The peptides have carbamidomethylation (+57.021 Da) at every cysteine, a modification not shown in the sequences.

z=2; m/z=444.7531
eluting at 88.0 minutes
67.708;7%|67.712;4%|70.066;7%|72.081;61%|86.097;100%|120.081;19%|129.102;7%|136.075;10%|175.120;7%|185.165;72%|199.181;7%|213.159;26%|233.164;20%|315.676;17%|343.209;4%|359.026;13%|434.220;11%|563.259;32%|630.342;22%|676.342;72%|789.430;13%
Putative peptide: VLIEQMR
Probability correct: 99%
Modified residues: none; Elemental formula: C38H69N11O11S; Share of listed intensity explained: 74%; Taxon: Pseudomonas putida; Measured neutral mass: 887.492 Da; Residues whose order the peaks leave open: Q5-M6
Assigned peaks:
175.120 → y1+
434.220 → y3+
563.259 → y4+
676.342 → y5+
789.430 → y6+
213.159 → b2+
185.165 → a2+
72.081 → immonium V
86.097 → immonium L/I

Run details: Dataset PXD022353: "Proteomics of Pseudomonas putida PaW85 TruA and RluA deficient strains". This sample is of Pseudomonas putida KT2440 origin. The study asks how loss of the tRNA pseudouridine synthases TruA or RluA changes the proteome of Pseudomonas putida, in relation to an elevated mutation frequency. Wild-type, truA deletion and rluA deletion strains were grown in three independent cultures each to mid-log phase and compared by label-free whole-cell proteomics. Conditions of this sample: strain: PaW85 (KT2440 isogenic); material: whole cells; genotype: wild type; medium: M9 glucose + casamino acids; time: mid-log phase. The digest was prepared with trypsin. The data come from LTQ Orbitrap XL.